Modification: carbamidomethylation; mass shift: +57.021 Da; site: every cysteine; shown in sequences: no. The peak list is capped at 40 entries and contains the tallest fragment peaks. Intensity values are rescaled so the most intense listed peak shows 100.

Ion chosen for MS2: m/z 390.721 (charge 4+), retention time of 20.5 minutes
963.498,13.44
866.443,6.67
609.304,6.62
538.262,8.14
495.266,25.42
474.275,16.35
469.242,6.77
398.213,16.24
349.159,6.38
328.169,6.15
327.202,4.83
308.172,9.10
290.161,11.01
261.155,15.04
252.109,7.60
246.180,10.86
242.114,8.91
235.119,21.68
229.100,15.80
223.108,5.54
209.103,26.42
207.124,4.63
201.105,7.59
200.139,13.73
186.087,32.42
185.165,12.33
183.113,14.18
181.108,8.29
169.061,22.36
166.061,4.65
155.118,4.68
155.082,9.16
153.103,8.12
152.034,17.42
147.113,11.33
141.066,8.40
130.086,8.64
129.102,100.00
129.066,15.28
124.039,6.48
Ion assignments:
129.102  y1-H2O+
186.087  b2+
495.266  y4+
169.061  b2-NH3+
398.213  y3+
261.155  y2+
963.498  y9+
147.113  y1+
242.114  PGS internal
130.086  y1-NH3+
469.242  PGSIN internal
866.443  y8+
609.304  y5+
349.159  NPH internal
ID: GQVLAKPGSINPHNK (confidence 99%)
PTMs: none | Backbone bonds with an ion: 8 of 14 | Protein: Elongation factor Tu (tufB, B4F1I0) | Precursor neutral mass: 1558.855 Da

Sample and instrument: The study's record names Candida albicans and Proteus mirabilis HI4320. Sample conditions: strain: HI4320; medium: KBM cell culture medium; treatment: none (unconditioned medium); time: 5 h. Proteolysis: trypsin. Spectrometer: Q Exactive HF.